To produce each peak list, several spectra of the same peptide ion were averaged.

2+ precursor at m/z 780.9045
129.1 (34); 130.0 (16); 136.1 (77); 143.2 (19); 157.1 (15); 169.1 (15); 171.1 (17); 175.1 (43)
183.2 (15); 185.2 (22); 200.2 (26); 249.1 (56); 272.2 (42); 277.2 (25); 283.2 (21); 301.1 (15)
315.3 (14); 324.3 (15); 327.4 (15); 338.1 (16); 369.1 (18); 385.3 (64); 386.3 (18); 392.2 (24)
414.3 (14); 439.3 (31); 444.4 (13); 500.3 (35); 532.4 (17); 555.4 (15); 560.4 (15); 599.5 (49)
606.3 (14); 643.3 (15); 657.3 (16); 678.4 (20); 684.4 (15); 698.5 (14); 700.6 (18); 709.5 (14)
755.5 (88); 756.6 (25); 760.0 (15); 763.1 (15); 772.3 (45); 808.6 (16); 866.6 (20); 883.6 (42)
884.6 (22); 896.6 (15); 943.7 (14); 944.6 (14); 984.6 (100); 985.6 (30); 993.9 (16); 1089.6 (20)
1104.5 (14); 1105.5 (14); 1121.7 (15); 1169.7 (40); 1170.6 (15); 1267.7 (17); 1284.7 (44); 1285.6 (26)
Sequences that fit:
#1 LYDGQTQGVVDLPR: confident
Formula: C68H109N19O23 | Calculated monoisotopic mass: 1559.7944 Da | Order not fixed by the main ion series: L1-Y2, G4-Q5
Peak identities: 175.1 = y1 | 272.2 = y2 | 385.3 = y3 | 500.3 = y4 | 599.5 = y5 | 698.5 = y6 | 755.5 = y7 | 883.6 = y8 | 984.6 = y9 | 1169.7 = y11 | 1284.7 = y12 | 277.2 = b2 | 392.2 = b3 | 678.4 = b6 | 157.1 = y1-H2O | 866.6 = y8-NH3 | 944.6 = b9-H2O | 249.1 = a2 | 772.3 = parent-H2O^2 | 136.1 = Y immonium | 386.3 = y3 iso1 | 756.6 = y7 iso1 | 884.6 = y8 iso1 | 985.6 = y9 iso1 | 1170.6 = y11 iso1 | 1285.6 = y12 iso1

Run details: The sample originates from Zea mays. Which fragmentation method? HCD. The fragment scans are low resolution (about ±0.5 m/z).